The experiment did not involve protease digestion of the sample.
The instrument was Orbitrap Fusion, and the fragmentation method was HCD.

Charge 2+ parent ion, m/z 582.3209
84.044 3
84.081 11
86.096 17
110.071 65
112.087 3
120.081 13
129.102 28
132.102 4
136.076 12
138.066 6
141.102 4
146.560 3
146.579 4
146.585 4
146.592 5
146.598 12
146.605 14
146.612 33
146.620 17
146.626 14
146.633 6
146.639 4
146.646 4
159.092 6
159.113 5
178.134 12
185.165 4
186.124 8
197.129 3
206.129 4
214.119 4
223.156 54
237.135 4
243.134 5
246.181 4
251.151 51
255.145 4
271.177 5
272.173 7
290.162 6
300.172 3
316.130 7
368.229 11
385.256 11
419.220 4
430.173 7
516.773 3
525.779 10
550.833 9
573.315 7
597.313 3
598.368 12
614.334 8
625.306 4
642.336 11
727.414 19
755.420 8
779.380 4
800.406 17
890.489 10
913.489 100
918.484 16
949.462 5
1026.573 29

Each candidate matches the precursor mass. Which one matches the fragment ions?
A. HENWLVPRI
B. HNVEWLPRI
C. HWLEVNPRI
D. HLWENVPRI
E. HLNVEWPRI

HLWENVPRI, labeled D.

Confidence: 0.99
Identified fragments: 84.04 Imm-E-H2O; 86.10 Imm-L/I; 110.07 Imm-H; 112.09 Imm-R-NH3; 132.10 y1; 159.09 Imm-W; 186.12 NV-CO internal; 197.13 VP internal; 214.12 NV internal; 223.16 a2; 251.15 b2; 271.18 y2-NH3; 300.17 LW internal; 316.13 WE internal; 368.23 y3-NH3; 385.26 y3; 419.22 b3-H2O; 430.17 WEN internal; 516.77 b8 2+; 573.32 precursor-H2O 2+; 598.37 y5; 727.41 y6; 779.38 b6; 913.49 y7; 1026.57 y8